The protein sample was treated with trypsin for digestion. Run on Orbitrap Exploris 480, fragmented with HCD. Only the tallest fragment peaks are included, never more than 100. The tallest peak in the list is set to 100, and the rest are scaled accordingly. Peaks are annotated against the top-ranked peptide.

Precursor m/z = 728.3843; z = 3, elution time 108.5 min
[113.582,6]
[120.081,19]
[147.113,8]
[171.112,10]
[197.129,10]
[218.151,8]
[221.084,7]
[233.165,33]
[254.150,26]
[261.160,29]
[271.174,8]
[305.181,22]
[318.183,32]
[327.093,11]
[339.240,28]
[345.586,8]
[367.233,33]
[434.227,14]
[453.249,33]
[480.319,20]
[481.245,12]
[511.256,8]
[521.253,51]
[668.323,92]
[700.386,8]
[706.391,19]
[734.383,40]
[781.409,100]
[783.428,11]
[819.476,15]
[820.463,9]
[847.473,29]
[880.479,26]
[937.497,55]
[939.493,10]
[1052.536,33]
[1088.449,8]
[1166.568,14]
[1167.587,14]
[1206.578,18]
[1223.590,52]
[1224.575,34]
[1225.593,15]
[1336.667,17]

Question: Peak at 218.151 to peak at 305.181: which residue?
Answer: The separation is 87.030, consistent with serine (S) at residue mass 87.032.

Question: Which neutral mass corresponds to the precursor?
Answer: From (m/z − 1.00728) × 3 we get 2182.131 Da.

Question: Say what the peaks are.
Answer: {"immonium F": 120.081, "y1": 147.113, "int. GI": 171.112, "int. PV": 197.129, "y2": 218.151, "a2": 233.165, "int. PVG": 254.150, "b2": 261.160, "y3": 305.181, "b3": 318.183, "int. PVGI": 367.233, "y4": 434.227, "a4": 453.249, "int. PVGII": 480.319, "b4": 481.245, "y5": 521.253, "y6": 668.323, "a7": 706.391, "b7": 734.383, "y7": 781.409, "a8": 819.476, "b8": 847.473, "y8": 880.479, "y9": 937.497, "y10": 1052.536, "y11": 1166.568, "y12-NH3": 1206.578, "y12": 1223.590, "y13": 1336.667}

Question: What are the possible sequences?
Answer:
1. IFGYPVGIIGNN[Deamidated]GVLFSESAK: good, 95%

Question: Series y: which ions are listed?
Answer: y1, y2, y3, y4, y5, y6, y7, y8, y9, y10, y11, y12 and y13.

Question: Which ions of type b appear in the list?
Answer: b2, b3, b4, b7 and b8.